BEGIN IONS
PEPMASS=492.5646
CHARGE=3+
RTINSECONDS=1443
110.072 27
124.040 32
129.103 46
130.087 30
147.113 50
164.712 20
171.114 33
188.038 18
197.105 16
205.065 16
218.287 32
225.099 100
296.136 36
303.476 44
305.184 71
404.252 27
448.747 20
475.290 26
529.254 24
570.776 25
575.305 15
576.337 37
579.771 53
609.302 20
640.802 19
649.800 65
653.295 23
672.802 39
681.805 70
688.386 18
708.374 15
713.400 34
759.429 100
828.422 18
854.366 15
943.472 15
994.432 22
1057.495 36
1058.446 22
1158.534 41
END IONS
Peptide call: LGM[+15.9949]TDNDHTAVGTK, probability 0.99
Mods: oxidation on M3; Formula: C59H98N18O24S; Calculated monoisotopic mass: 1474.6722 Da; Mass error: -0.2 ppm; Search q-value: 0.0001; Order not fixed by the main ion series: D5-N6, G12-T13
Labelled peaks:
147.113: y1
305.184: y3
404.252: y4
475.290: y5
576.337: y6
713.400: y7
828.422: y8
1057.495: y10
529.254: y10^2+
1158.534: y11
579.771: y11^2+
653.295: y12^2+
681.805: y13^2+
171.114: b2
129.103: y1-18
130.087: y1-17
570.776: y11-18^2+
672.802: y13-18^2+
205.065: int GM[+15.9949]
110.072: H immonium

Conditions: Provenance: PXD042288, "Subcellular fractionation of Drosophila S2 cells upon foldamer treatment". This one is from Drosophila melanogaster. Sample details: material: cultured cells; medium: Schneider's Drosophila medium; time: 48 h. Enzyme: trypsin. Acquisition: HCD on Q Exactive HF.